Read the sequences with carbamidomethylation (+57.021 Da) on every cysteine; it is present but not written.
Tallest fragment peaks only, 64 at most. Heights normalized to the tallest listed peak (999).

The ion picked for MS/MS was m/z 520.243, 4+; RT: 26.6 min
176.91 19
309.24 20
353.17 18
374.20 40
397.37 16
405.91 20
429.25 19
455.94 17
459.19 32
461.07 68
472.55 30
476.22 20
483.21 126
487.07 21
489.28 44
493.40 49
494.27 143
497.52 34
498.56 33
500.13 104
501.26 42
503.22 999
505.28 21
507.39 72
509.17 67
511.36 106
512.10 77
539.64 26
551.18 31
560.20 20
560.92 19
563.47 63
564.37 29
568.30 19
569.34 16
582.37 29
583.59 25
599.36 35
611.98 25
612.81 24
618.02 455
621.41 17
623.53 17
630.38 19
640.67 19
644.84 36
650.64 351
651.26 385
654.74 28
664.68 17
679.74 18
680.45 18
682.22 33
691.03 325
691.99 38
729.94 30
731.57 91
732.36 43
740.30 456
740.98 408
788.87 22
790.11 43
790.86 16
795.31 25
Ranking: no reliable match
Neutral mass: 2076.943 Da

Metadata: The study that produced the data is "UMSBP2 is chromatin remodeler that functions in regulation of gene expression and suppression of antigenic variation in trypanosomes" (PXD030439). organism=Trypanosoma brucei. Conditions of this sample: material: cell lysate; treatment: affinity pull-down with TbUMSBP2 bait; extract: high-salt eluate, SDS-PAGE gel band, tryptic digest. Protease for the digest: trypsin. The fragmentation method was CID, and the measurements were made on LTQ Orbitrap. Fragment m/z values are accurate only to about 0.5.